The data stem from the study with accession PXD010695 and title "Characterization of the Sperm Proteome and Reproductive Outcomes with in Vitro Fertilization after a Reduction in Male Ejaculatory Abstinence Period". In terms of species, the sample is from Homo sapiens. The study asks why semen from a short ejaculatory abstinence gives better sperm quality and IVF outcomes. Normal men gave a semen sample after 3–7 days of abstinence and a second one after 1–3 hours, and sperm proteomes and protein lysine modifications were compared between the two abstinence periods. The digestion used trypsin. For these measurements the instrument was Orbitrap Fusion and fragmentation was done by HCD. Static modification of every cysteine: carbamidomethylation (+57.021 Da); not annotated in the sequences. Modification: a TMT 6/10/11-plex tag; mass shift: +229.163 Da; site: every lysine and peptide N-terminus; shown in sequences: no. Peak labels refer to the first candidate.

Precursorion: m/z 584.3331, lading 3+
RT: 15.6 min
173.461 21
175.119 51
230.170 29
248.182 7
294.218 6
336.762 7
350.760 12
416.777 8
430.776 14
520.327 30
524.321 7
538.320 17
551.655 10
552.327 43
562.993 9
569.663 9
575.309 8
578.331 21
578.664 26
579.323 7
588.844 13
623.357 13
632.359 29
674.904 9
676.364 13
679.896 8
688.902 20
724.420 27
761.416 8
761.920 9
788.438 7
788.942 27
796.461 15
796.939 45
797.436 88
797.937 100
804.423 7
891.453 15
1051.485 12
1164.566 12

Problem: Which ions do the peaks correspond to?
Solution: 175.119 (y1), 230.170 (cleaved tag), 294.218 (b1^2), 350.760 (b2^2), 430.776 (b3^2), 538.320 (b5^2), 575.309 (y5), 578.331 (p-18^3), 578.664 (p-17^3), 588.844 (b6^2), 623.357 (b7-18^2), 632.359 (b7^2), 676.364 (y6), 679.896 (b8-18^2), 688.902 (b8^2), 724.420 (b9^2), 788.942 (b10^2), 804.423 (y7), 891.453 (y8), 1051.485 (y9), 1164.566 (y10)

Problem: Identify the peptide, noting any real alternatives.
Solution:
1. KLCSQTSLAER (prob. 99%)

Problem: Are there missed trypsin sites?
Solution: 1, located after K1.